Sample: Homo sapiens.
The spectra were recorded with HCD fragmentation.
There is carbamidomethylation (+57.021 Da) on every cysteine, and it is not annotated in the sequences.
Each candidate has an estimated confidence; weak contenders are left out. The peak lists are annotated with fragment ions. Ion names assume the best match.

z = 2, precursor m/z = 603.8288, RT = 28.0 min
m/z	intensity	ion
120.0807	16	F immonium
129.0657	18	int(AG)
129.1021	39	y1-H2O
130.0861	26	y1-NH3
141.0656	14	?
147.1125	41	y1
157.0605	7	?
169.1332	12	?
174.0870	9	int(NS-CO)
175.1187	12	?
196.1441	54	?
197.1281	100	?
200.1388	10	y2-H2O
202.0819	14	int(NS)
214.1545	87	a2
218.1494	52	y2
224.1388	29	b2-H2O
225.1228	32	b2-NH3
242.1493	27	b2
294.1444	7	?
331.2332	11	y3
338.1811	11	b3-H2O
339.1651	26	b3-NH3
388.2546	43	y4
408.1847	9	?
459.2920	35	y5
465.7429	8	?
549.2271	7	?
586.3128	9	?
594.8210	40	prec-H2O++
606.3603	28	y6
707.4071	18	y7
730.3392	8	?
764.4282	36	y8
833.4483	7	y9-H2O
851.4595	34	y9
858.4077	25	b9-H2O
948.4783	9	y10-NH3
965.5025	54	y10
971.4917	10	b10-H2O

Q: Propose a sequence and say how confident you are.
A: QLNSGTFAGLAK (99%)

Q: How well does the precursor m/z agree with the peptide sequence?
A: The m/z should be 603.8275 in theory, so the error is +2.2 ppm.

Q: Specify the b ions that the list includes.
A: b2.